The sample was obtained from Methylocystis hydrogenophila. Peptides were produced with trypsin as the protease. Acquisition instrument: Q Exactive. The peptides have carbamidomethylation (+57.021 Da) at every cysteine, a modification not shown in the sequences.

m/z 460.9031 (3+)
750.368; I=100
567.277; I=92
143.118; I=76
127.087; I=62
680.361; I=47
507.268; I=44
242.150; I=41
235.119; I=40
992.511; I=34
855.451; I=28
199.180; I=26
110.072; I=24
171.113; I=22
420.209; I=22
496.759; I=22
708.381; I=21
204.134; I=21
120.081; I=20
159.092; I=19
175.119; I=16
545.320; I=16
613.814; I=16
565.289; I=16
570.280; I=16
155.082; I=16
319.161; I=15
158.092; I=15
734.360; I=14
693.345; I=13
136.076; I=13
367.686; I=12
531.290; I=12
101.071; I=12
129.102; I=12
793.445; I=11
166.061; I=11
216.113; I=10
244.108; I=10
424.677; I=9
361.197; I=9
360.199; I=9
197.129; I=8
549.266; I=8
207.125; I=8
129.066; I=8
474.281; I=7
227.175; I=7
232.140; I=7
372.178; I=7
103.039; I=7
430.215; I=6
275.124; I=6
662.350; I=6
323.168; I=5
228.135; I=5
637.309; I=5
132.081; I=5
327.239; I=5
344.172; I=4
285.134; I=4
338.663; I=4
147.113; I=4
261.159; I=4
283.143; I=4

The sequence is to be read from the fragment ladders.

Neutral mass 1379.687 Da (precursor m/z 460.9031, 3+).

With water plus a proton (19.018) as the starting point, the y ladder from the C-terminus reads:
y1 175.119: +156.101 = R
y2 361.197: +186.078 = W
y3 474.281: +113.084 = L/I
y4 545.320: +71.039 = A
y5 708.381: +163.061 = Y
y6 855.451: +147.070 = F
y7 992.511: +137.060 = H
Going from the last y ion to the whole peptide (MH+): 388.18 = an unread stretch

The steps fix <gap 388.18>HFYALWR, where a mass stands for residues that they leave open. Any L could be I.

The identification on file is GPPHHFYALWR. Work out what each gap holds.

GPPH accounts for the 388.18 gap (calc. 388.186).
The peptide's calculated mass is 1379.689 Da.

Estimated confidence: 99%
Matched peaks: [(175.119, "y1 +R"), (361.197, "y2 +W"), (474.281, "y3 +L"), (545.320, "y4 +A"), (708.381, "y5 +Y"), (855.451, "y6 +F"), (992.511, "y7 +H"), (496.759, "y7^2"), (565.289, "y8^2 +H"), (613.814, "y9^2 +P"), (155.082, "b2 +GP"), (158.092, "y1-NH3"), (344.172, "y2-NH3"), (127.087, "a2"), (372.178, "internal PHH"), (110.072, "H immonium"), (120.081, "F immonium"), (136.076, "Y immonium"), (159.092, "W immonium")]
Further peaks fit a co-eluting peptide: GALIFTDGK (2+), giving b2 129.066, y1 147.113, y2 204.134, b3 242.150, y3 319.161, y4 420.209, y5 567.277, y6 680.361, y7 793.445